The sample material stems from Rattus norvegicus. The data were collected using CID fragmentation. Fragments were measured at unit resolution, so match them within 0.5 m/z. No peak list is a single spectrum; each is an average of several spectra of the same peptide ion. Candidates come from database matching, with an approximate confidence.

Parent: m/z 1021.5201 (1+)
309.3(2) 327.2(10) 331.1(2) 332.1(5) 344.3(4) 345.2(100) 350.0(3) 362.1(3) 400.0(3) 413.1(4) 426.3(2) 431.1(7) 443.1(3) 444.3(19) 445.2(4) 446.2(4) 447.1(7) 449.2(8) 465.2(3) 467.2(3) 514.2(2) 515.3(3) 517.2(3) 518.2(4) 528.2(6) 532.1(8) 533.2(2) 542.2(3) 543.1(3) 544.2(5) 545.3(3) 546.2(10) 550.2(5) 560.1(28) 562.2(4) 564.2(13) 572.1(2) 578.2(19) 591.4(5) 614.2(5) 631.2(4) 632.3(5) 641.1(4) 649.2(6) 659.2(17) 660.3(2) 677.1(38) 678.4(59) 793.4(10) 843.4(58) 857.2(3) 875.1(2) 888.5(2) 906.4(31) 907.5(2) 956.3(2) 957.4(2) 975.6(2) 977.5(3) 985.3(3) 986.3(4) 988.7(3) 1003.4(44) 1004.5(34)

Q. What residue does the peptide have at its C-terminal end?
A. Lysine, symbol K.

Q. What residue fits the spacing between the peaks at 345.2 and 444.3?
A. The separation is 99.1, consistent with valine (V) at residue mass 99.1.

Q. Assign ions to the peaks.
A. y3 +PTK (345.2), y4 +V (444.3), y6 +SF (678.4), y7 +D (793.4), y8 +I (906.4), b5 (578.2), y3-H2O (327.2), b5-H2O (560.1), b6-H2O (659.2), prec-H2O (1003.4), y4 isotope (445.2), b6-H2O isotope (660.3), y8 isotope (907.5)

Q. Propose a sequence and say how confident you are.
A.
  DIDSFVPTK: 0.99

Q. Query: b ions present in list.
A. b5.

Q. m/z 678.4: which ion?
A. The identity of the m/z 678.4 peak is y6: the last 6 residues (SFVPTK), charge 1+.

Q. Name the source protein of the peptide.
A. Dihydrolipoyllysine-residue acetyltransferase component of pyruvate dehydrogenase complex, mitochondrial (Dlat, P08461), residues 374 to 382.